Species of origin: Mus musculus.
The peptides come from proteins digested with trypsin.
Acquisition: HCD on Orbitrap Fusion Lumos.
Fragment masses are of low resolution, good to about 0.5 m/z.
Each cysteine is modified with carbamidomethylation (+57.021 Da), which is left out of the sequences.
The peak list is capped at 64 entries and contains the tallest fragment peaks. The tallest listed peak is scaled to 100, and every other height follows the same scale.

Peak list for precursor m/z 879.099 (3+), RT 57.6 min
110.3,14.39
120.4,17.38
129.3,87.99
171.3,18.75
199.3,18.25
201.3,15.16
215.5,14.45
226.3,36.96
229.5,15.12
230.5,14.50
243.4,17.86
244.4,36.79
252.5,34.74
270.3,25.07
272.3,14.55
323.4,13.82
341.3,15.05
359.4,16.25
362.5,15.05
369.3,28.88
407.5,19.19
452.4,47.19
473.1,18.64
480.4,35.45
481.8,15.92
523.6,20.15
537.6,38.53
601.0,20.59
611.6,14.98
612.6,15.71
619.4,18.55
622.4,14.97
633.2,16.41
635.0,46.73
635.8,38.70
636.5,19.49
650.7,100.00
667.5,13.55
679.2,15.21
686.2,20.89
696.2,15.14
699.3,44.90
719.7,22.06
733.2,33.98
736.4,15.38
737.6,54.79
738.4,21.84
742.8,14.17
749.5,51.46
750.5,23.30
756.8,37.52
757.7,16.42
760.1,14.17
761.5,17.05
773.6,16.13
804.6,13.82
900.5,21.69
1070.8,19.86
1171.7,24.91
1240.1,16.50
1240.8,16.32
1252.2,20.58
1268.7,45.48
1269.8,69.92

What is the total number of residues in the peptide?
Residue count: 23.

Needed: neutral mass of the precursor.
2634.275 Da = 3 × (m/z − 1.00728).

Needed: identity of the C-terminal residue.
That is arginine (R).

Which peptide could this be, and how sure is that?
* VENHGLVEMDDKPTAVYTISNFR	0.99

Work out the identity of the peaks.
immonium H at 110.3, a2 at 201.3, y6^2 at 369.3, a4 at 452.4, b4 at 480.4, b11-H2O^2 at 611.6, y5-NH3 at 619.4, a6 at 622.4, y11^2 at 635.0, y5 at 636.5, b18^3 at 667.5, y12^2 at 699.3, y19^3 at 719.7, b13^2 at 733.2, y6 at 737.6, y6 13C at 738.4, b7 at 749.5, b7 13C at 750.5, y13^2 at 756.8, y7 at 900.5, y9 at 1070.8, y10 at 1171.7, y11 or y22^2 at 1268.7

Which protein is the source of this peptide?
Interphotoreceptor matrix proteoglycan 2 (Impg2, Q80XH2), residues 329 to 351.

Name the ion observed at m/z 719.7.
The signal at m/z 719.7 is annotated y19^3: the last 19 residues (GLVEMDDKPTAVYTISNFR), charge 3+.

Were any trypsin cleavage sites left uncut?
No.